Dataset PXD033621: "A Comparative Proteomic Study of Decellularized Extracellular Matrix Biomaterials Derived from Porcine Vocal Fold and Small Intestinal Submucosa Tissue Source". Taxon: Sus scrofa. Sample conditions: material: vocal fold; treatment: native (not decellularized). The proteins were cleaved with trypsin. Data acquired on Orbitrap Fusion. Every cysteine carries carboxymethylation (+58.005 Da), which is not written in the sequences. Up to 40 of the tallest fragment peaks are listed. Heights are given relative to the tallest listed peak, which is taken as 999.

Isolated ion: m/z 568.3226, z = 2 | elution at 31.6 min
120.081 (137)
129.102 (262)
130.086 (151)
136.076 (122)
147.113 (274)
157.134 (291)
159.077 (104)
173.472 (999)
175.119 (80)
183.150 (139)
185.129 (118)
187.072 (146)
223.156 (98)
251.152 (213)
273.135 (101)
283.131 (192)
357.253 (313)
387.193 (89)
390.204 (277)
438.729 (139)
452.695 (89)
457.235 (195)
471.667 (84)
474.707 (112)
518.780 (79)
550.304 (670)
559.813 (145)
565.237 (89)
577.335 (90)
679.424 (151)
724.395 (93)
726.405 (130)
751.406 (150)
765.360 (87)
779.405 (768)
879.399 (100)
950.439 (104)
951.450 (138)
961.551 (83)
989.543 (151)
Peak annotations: 147.113 -> y1 | 357.253 -> y3 | 679.424 -> y6 | 457.235 -> b3 | 779.405 -> b6 | 390.204 -> b6^2+ | 438.729 -> b7^2+ | 989.543 -> b8 | 129.102 -> y1-H2O | 130.086 -> y1-NH3 | 273.135 -> a2 | 751.406 -> a6 | 961.551 -> a8 | 559.813 -> parent-NH3^2+
Plausible peptides:
- NWRPPQPIK: 0.90
Calculated monoisotopic mass: 1134.6298 Da; Mass error: +0.7 ppm; Cleavages seen: 4 of 8; Observed mass: 1134.631 Da